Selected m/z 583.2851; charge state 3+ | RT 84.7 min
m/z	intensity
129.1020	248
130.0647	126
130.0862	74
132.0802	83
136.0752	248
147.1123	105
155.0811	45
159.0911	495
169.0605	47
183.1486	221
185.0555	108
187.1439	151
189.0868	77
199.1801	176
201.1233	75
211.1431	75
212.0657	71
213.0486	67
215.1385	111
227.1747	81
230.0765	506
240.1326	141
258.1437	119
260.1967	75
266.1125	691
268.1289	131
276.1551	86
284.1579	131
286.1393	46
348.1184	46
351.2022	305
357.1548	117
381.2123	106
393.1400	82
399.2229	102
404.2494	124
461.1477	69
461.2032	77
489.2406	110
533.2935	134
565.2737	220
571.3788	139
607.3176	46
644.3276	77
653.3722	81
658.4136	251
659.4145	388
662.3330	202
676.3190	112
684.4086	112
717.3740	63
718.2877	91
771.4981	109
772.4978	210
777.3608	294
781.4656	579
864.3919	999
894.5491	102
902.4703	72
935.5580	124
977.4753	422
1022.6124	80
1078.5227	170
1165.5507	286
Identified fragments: 147.11 (y1), 276.16 (y2), 404.25 (y3), 533.29 (y4), 662.33 (y5), 777.36 (y6), 864.39 (y7), 977.48 (y8), 489.24 (y8++), 1078.52 (y9), 1165.55 (y10), 676.32 (y11++), 129.10 (y1-H2O), 130.09 (y1-NH3), 258.14 (y2-H2O), 644.33 (y5-H2O), 169.06 (b2-H2O), 266.11 (b3-H2O), 565.27 (b5-H2O), 155.08 (int(GP)), 183.15 (int(PL-CO)), 187.14 (int(TL-CO)), 189.09 (int(ST)), 201.12 (int(LS)), 211.14 (int(PL)), 215.14 (int(TL)), 461.15 (int(SDEE)), 159.09 (immonium W)
Suggested sequence: EGPLWSTLSDEEKEK (0.99)
Modified residues: none | Molecular formula: C76H118N18O29 | Calculated monoisotopic mass: 1746.8312 Da | Precursor error: +1.3 ppm | Intensity explained: 53% | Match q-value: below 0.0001 | Residues whose order the peaks leave open: E1-L4

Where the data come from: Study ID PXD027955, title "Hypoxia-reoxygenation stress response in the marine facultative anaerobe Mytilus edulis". Sampled organism(s): Mytilus edulis. The sample: material: digestive gland mitochondria; extract: phosphoprotein enrichment; treatment: normoxic control. The digesting enzyme was trypsin. Tandem mass spectra were obtained on Q Exactive.